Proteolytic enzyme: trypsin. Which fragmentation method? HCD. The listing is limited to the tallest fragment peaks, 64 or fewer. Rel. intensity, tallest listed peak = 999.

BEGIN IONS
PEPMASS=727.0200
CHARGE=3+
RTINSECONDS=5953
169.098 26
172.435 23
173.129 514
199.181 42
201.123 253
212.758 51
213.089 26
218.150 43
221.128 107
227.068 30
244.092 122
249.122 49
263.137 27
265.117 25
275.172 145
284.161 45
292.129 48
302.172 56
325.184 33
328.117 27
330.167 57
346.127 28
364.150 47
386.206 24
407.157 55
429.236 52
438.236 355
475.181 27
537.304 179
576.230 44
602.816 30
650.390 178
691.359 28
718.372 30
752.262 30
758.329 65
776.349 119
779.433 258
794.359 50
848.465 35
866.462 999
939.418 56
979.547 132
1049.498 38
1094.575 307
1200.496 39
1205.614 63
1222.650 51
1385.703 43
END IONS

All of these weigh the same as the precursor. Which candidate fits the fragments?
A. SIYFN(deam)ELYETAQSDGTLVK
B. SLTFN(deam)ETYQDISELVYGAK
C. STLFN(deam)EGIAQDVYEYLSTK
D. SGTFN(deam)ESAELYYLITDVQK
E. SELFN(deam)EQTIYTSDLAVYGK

Pick B, SLTFN(deam)ETYQDISELVYGAK.

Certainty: very strong
Peak annotations: 173.129 -> a2 | 201.123 -> b2 | 218.150 -> y2 | 221.128 -> internal TF-CO | 244.092 -> internal QD | 249.122 -> internal TF | 263.137 -> internal VY | 265.117 -> internal TY | 275.172 -> y3 | 284.161 -> b3-H2O | 292.129 -> internal YQ | 302.172 -> b3 | 328.117 -> internal N(deam)ET-H2O | 330.167 -> internal ISE | 346.127 -> internal N(deam)ET | 364.150 -> internal TFN(deam) | 407.157 -> internal YQD | 429.236 -> internal SELV | 438.236 -> y4 | 537.304 -> y5 | 602.816 -> y11-H2O^2+ | 650.390 -> y6 | 776.349 -> b7-H2O | 779.433 -> y7 | 794.359 -> b7 | 866.462 -> y8 | 939.418 -> b8-H2O | 979.547 -> y9 | 1094.575 -> y10 | 1200.496 -> b10 | 1205.614 -> y11-NH3 | 1385.703 -> y12